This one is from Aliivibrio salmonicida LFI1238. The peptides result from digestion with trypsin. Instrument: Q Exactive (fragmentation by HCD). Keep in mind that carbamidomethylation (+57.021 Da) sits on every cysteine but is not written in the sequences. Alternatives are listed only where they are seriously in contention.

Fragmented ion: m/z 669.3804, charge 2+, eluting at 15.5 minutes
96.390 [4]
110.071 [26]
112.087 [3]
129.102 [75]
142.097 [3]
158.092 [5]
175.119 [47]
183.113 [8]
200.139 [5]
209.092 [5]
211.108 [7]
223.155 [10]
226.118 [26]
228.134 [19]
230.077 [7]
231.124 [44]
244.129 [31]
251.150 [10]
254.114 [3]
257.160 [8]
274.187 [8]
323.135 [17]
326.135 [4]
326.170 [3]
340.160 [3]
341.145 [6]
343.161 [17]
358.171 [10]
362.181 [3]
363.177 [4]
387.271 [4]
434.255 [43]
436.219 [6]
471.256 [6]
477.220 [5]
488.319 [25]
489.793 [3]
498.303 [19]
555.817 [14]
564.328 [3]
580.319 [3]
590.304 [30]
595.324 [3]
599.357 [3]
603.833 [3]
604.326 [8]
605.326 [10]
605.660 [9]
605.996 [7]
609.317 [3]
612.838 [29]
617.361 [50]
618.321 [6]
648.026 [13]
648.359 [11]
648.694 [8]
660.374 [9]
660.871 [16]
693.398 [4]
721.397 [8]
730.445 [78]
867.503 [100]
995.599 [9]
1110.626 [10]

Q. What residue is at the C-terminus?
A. R (arginine).

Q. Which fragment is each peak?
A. 175.119 -> y1 +R; 274.187 -> y2 +V; 387.271 -> y3 +I; 488.319 -> y4 +T; 617.361 -> y5 +E; 730.445 -> y6 +I; 867.503 -> y7 +H; 434.255 -> y7 2+; 995.599 -> y8 +K; 498.303 -> y8 2+; 1110.626 -> y9 +D; 555.817 -> y9 2+; 612.838 -> y10 2+ +N; 228.134 -> b2 +IN; 343.161 -> b3 +D; 471.256 -> b4 +K; 721.397 -> b6 +HI; 158.092 -> y1-NH3; 257.160 -> y2-NH3; 489.793 -> y8-NH3 2+; 603.833 -> y10-H2O 2+; 604.326 -> y10-NH3 2+; 211.108 -> b2-NH3; 326.135 -> b3-NH3; 590.304 -> b5-H2O; 200.139 -> a2; 693.398 -> a6; 660.374 -> parent-H2O 2+; 660.871 -> parent-NH3 2+; 223.155 -> int. HI-CO; 230.077 -> int. ND; 244.129 -> int. DK; 251.150 -> int. HI; 358.171 -> int. NDK; 110.071 -> imm(H); 112.087 -> imm(R-NH3)

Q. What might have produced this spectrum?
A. INDKHIETIVR - 0.99

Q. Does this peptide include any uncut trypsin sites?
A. 1: after K4.